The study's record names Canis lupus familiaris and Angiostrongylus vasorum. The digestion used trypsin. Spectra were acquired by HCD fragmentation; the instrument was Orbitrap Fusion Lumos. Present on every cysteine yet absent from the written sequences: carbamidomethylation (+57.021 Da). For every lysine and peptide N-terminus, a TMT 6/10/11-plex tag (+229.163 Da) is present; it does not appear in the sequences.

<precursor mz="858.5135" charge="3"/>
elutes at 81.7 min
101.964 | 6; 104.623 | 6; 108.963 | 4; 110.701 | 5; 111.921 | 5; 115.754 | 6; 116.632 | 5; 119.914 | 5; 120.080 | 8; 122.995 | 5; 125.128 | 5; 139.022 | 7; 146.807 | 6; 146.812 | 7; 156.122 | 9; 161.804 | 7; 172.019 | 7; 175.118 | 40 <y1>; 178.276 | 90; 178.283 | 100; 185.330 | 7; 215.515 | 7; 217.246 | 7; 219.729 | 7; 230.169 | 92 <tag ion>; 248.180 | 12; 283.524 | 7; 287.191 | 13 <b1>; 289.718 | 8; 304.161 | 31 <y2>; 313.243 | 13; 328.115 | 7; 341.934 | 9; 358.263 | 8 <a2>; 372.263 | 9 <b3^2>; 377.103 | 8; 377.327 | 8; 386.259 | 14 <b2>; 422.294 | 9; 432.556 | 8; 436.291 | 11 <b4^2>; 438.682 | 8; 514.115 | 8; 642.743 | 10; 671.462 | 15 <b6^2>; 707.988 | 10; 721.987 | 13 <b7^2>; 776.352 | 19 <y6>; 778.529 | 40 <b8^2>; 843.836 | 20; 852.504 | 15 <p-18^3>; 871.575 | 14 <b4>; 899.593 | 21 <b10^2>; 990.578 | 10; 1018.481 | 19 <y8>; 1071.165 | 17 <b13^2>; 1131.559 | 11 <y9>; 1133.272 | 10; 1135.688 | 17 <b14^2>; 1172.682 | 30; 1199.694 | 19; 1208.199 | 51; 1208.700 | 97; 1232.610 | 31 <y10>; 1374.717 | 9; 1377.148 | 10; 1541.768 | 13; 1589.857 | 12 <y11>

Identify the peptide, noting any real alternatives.
1. GVKQIKTLIEQTNEER, 0.99

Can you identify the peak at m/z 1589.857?
The signal at m/z 1589.857 is annotated y11: the last 11 residues (KTLIEQTNEER), charge 1+.

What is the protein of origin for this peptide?
Clusterin (CLU, P25473, Canis lupus), residues 52 to 67.